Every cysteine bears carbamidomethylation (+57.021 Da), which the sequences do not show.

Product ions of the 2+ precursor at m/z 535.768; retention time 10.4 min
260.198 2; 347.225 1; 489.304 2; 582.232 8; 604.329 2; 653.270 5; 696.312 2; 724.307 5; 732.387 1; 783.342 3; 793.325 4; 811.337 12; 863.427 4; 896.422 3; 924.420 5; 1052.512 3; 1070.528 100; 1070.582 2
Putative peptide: not identified
Neutral mass: 1069.521 Da

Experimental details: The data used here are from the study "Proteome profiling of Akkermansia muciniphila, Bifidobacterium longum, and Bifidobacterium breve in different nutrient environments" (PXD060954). This sample is of Akkermansia muciniphila ATCC BAA-835 origin. enzyme=trypsin. Instrument of acquisition: timsTOF Pro.